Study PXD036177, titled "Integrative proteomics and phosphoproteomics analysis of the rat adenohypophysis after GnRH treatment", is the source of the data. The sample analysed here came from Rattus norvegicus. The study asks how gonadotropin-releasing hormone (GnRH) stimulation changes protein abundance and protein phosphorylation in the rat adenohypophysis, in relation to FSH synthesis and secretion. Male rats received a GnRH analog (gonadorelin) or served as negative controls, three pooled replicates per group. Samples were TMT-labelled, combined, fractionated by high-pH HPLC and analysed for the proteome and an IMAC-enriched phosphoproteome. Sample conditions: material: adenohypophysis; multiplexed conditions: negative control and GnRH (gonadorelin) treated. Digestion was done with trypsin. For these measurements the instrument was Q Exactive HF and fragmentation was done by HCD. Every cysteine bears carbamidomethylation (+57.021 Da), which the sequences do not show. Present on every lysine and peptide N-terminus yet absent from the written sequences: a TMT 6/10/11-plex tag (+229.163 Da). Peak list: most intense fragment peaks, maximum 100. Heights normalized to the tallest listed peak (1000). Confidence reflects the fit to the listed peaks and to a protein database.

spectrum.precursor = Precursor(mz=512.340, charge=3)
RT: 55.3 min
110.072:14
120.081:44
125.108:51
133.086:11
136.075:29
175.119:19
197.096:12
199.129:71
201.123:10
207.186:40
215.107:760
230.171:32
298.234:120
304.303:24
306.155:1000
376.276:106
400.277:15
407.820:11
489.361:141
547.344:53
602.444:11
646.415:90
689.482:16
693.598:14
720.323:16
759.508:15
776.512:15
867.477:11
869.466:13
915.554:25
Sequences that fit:
1) AVFVLSSLLK (prob. 99%)
Mods: only the fixed ones
Bond coverage: 8 of 9
Residues the ladder does not order: A1-V2
Marked peaks:
376.28 y_1
489.36 y_2
602.44 y_3
689.48 y_4
776.51 y_5
400.28 b_2
547.34 b_3
646.42 b_4
759.51 b_5
915.55 b_7-H2O
120.08 imm F
230.17 tag ion